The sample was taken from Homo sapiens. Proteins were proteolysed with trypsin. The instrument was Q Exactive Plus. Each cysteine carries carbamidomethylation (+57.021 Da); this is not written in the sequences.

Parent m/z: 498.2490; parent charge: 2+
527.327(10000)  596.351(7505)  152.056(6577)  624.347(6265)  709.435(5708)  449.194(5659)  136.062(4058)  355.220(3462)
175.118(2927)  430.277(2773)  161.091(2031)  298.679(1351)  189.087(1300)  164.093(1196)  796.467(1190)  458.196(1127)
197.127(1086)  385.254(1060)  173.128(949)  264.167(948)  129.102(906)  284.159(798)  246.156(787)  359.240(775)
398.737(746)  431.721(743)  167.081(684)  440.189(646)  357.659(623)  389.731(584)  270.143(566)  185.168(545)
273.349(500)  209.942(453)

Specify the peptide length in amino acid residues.
Residue count: 9.

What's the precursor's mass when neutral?
994.483 Da, calculated as (m/z − 1.00728) × 2.

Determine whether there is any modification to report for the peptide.
Yes. Modification(s): phosphorylation on S4.

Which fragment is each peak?
175.118 -> y1, 246.156 -> y2, 359.240 -> y3, 430.277 -> y4, 527.327 -> y5, 264.167 -> y5^2+, 189.087 -> b2, 596.351 -> y6-H3PO4, 298.679 -> y6-H3PO4^2+, 709.435 -> y7-H3PO4, 355.220 -> y7-H3PO4^2+, 796.467 -> y8-H3PO4, 398.737 -> y8-H3PO4^2+, 284.159 -> b3-H2O, 161.091 -> a2

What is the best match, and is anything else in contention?
TSIS[+79.9663]PALAR
Match probability: 99%

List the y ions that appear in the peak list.
y1, y2, y3, y4 and y5.